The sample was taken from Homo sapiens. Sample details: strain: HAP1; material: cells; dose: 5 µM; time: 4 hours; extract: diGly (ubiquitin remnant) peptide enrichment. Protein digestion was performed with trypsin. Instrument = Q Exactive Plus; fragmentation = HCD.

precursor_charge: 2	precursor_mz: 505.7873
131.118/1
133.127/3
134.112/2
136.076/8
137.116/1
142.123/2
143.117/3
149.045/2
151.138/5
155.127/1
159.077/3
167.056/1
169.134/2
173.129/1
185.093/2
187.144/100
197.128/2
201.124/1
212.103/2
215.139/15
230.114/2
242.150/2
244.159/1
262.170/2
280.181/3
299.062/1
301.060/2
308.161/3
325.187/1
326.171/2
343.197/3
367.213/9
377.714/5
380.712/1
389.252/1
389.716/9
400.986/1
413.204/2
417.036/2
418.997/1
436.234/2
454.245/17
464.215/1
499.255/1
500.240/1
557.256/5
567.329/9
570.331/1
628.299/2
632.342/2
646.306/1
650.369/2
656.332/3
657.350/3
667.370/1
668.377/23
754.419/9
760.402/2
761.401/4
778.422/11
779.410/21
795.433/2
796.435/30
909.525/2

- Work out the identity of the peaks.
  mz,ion
151.138,y1 +K[Label:2H(4)]
280.181,y2 +E
367.213,y3 +S
454.245,y4 +S
567.329,y5 +L
668.377,y6 +T
796.435,y7 +Q
909.525,y8 +L
215.139,b2 +TL
343.197,b3 +Q
133.127,y1-H2O
134.112,y1-NH3
262.170,y2-H2O
436.234,y4-H2O
650.369,y6-H2O
778.422,y7-H2O
779.410,y7-NH3
389.716,y7-H2O²⁺
197.128,b2-H2O
325.187,b3-H2O
326.171,b3-NH3
187.144,a2
173.129,internal LS-CO
201.124,internal LS
212.103,internal QT-H2O
230.114,internal QT
242.150,internal LQ

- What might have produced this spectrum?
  {"TLQTLSSEK[Label:2H(4)]": 0.99}

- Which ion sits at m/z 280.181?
  The ion at m/z 280.181 is y2, corresponding to the last 2 residues (EK), charge 1+.

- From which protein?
  Serine/threonine-protein kinase DCLK1 (DCLK1, O15075), residues 46 to 54.